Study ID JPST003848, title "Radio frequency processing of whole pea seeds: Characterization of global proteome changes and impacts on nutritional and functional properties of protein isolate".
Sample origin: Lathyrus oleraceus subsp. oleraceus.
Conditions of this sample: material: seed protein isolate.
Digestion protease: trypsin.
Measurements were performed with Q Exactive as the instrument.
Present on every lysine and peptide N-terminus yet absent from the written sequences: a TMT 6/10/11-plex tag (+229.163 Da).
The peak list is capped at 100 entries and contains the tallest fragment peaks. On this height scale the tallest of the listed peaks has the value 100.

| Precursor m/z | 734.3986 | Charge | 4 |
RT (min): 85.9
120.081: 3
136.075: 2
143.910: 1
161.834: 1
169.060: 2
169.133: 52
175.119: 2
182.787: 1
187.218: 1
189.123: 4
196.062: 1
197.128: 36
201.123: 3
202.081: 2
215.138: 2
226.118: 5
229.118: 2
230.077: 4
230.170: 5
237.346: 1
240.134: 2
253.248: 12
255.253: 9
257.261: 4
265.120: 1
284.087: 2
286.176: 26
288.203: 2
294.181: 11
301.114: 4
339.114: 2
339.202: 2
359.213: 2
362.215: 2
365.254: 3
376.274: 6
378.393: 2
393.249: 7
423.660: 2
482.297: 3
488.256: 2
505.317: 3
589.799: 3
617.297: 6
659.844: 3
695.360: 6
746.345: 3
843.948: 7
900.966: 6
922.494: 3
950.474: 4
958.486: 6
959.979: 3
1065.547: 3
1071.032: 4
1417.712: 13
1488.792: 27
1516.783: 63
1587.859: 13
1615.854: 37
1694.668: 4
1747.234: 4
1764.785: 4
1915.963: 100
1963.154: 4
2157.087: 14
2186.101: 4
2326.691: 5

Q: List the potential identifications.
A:
- EEEEYIRPAAVVANDIEVPVPVPVA (prob. 0.99)

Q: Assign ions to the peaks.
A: 136.08 [imm. Y], 169.13 [int VP-CO], 189.12 [y2+], 197.13 [int VP], 201.12 [int DI-CO], 202.08 [int ND-CO], 229.12 [int DI], 230.08 [int ND], 230.17 [tag ion], 240.13 [int PAA], 286.18 [y3+], 294.18 [int PVP], 301.11 [int AND], 339.20 [int PAAV], 359.21 [b1+], 393.25 [int VPVP], 482.30 [y5+], 488.26 [b2+], 589.80 [b7++], 617.30 [b3+], 746.35 [b4+], 843.95 [b13++], 900.97 [b14++], 958.49 [b15++], 1071.03 [b17-NH3++], 1417.71 [b10+], 1488.79 [a11+], 1516.78 [b11+], 1587.86 [a12+], 1615.85 [b12+], 1915.96 [b15+]

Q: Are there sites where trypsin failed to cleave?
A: No missed cleavages.

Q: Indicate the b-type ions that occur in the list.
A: b1, b2, b3, b4, b7, b10, b11, b12, b13, b14 and b15.

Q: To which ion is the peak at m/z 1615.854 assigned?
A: For m/z 1615.854, the assignment is b12+: the first 12 residues (EEEEYIRPAAVV), charge 1+.